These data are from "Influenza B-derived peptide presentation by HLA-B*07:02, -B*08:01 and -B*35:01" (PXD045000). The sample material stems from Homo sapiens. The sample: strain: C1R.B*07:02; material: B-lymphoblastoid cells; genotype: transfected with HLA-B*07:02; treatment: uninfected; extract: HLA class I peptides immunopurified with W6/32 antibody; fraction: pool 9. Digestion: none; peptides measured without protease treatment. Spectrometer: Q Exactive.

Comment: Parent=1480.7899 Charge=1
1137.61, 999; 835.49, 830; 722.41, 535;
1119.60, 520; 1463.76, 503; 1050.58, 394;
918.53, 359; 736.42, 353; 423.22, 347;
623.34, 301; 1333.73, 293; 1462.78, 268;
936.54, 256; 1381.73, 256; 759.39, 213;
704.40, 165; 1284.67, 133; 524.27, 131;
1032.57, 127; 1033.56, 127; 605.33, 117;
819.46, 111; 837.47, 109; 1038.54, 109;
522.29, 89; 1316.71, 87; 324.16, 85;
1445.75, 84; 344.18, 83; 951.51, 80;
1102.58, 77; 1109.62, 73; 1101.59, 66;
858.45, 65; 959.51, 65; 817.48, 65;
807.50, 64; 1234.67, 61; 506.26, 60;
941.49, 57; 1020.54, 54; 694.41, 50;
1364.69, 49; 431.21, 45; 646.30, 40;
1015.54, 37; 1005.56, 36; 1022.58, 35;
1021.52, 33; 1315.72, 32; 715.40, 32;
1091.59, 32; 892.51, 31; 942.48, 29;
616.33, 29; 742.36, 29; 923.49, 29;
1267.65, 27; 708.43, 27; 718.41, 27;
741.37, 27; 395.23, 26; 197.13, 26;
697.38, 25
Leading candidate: VPPEVTVLTNSPVE - 0.99
Molecular formula: C66H109N15O23
Calculated mass: 1479.7821 Da
Backbone bonds with an ion: 12 of 13
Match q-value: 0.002
From protein: HLA class II histocompatibility antigen, DR alpha chain (HLA-DRA, P01903)
Residues: 110-123
Neutral mass: 1479.783 Da
Residues whose order the peaks leave open: P3-E4
Peak identities: 197.13 [b2] | 324.16 [int. PPE] | 344.18 [y3] | 395.23 [a4] | 423.22 [b4] | 431.21 [y4] | 522.29 [b5] | 524.27 [int. PPEVT] | 623.34 [b6] | 646.30 [y6] | 694.41 [a7] | 704.40 [b7-H2O] | 722.41 [b7] | 741.37 [y7-H2O] | 742.36 [y7-NH3] | 759.39 [y7] | 807.50 [a8] | 817.48 [b8-H2O] | 835.49 [b8] | 858.45 [y8] | 918.53 [b9-H2O] | 936.54 [b9] | 941.49 [y9-H2O] | 942.48 [y9-NH3] | 959.51 [y9] | 1022.58 [a10] | 1032.57 [b10-H2O] | 1033.56 [b10-NH3] | 1050.58 [b10] | 1109.62 [a11] | 1119.60 [b11-H2O] | 1137.61 [b11] | 1234.67 [b12] | 1267.65 [y12-NH3] | 1284.67 [y12] | 1315.72 [b13-H2O] | 1316.71 [b13-NH3] | 1333.73 [b13] | 1364.69 [y13-NH3] | 1381.73 [y13] | 1462.78 [parent-H2O] | 1463.76 [parent-NH3]